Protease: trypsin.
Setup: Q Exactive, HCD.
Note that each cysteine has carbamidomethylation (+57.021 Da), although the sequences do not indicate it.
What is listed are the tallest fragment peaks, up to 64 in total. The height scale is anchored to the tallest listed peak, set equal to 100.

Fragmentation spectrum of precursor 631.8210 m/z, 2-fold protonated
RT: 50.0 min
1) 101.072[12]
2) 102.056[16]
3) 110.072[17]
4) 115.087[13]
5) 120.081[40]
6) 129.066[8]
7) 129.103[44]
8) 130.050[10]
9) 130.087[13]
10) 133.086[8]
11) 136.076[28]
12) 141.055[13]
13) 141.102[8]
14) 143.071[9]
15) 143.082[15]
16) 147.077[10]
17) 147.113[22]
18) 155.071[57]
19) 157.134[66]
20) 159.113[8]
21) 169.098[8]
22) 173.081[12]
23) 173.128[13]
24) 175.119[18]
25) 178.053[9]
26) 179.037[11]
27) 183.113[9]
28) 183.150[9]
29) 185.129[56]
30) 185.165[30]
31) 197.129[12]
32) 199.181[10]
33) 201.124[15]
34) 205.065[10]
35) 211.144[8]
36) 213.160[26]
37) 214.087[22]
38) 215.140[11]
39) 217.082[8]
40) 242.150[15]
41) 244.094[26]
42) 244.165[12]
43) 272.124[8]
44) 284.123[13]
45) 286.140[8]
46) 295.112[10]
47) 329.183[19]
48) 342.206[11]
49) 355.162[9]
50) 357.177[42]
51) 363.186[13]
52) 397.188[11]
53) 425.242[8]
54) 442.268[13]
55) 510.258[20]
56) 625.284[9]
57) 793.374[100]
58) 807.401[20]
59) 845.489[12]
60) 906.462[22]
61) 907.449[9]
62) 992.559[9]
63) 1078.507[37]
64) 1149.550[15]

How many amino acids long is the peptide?
It has 12 residues.

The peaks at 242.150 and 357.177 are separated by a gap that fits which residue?
The observed gap, 115.027, agrees with the residue mass of aspartate (D), 115.027.

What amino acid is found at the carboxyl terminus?
Lysine, written K.

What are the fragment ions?
793.374 → y7
157.134 → a2
185.129 → b2
129.103 → y1-H2O
357.177 → b4
120.081 → imm. F
1078.507 → y10
244.094 → AGD internal
906.462 → y8
147.113 → y1
510.258 → y4
329.183 → a4
102.056 → imm. E
242.150 → b3
1149.550 → y11
284.123 → PAD internal
130.087 → y1-NH3
363.186 → y3
101.072 → AG-CO internal
397.188 → y7++
625.284 → y5
183.150 → LP-CO internal
217.082 → SE internal
211.144 → LP internal
141.102 → PA-CO internal
169.098 → PA internal
129.066 → AG internal
286.140 → GDL internal

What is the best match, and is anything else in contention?
1) LAGDLPADFSEK, secure, 99%

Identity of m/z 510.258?
The ion y4 gives the peak at m/z 510.258; it corresponds to the last 4 residues (FSEK), charge 1+.